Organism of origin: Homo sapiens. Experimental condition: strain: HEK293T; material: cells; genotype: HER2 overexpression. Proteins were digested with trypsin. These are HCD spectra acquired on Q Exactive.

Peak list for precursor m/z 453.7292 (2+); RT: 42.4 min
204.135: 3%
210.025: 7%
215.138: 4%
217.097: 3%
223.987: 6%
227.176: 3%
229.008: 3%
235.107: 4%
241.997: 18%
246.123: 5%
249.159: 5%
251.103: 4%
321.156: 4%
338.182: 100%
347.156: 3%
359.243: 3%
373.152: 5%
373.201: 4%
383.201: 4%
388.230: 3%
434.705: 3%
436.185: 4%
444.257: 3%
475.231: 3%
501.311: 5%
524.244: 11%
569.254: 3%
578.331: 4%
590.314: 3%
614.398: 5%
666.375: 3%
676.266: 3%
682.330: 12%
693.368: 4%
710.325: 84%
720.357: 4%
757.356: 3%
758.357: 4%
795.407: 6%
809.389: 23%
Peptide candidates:
- [Gln->pyro-Glu]-QLC[Carbamidomethyl]AIYR	low, 60%
- PVWADYR	very low, 15%
Peak identities for the first candidate:
204.135: 3% [unassigned]
210.025: 7% [unassigned]
215.138: 4% [unassigned]
217.097: 3% [unassigned]
223.987: 6% [unassigned]
227.176: 3% [unassigned]
229.008: 3% [unassigned]
235.107: 4% [unassigned]
241.997: 18% [unassigned]
246.123: 5% [unassigned]
249.159: 5% [unassigned]
251.103: 4% [unassigned]
321.156: 4% [y2-17]
338.182: 100% [y2]
347.156: 3% [unassigned]
359.243: 3% [unassigned]
373.152: 5% [unassigned]
373.201: 4% [unassigned]
383.201: 4% [unassigned]
388.230: 3% [unassigned]
434.705: 3% [unassigned]
436.185: 4% [unassigned]
444.257: 3% [unassigned]
475.231: 3% [unassigned]
501.311: 5% [unassigned]
524.244: 11% [unassigned]
569.254: 3% [unassigned]
578.331: 4% [unassigned]
590.314: 3% [unassigned]
614.398: 5% [unassigned]
666.375: 3% [unassigned]
676.266: 3% [unassigned]
682.330: 12% [y5]
693.368: 4% [unassigned]
710.325: 84% [unassigned]
720.357: 4% [unassigned]
757.356: 3% [unassigned]
758.357: 4% [unassigned]
795.407: 6% [y6]
809.389: 23% [unassigned]